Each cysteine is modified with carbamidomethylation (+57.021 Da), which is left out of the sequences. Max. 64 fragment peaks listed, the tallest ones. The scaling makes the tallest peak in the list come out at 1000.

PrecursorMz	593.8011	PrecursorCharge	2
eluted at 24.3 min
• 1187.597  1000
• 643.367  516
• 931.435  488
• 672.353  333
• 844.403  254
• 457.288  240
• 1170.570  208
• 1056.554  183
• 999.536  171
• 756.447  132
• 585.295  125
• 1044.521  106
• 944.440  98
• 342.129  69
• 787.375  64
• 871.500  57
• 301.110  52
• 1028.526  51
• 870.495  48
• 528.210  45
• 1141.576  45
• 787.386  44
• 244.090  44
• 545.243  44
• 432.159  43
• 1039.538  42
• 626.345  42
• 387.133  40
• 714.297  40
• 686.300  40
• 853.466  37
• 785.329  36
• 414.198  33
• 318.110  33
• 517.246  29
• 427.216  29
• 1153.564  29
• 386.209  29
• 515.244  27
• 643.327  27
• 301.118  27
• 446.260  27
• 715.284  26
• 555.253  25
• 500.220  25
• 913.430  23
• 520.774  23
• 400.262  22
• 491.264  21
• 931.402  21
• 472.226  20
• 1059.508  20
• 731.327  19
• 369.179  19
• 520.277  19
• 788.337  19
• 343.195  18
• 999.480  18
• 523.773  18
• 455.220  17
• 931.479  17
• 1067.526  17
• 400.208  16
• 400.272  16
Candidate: AALSGDPEDIAK (99%)
PTMs: none | Theoretical neutral mass: 1185.5877 Da | Precursor error: -0.1 ppm | Bond coverage: 6 of 11 | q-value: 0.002 | Observed mass: 1185.588 Da | Specificity: one end was not made by the enzyme | Residues whose order the peaks leave open: P7-E8, D9-K12
Matched peaks:
  342.129 internal DPE
  343.195 b4
  446.260 y4
  515.244 b6
  672.353 y6
  787.386 y7
  844.403 y8
  913.430 y9-H2O
  931.435 y9
  1044.521 y10

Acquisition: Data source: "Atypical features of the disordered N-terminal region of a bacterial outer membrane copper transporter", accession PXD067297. Organism(s): Caulobacter vibrioides NA1000. Sample details: strain: NA1000; medium: PYE. Digested with trypsin. The data come from timsTOF Pro.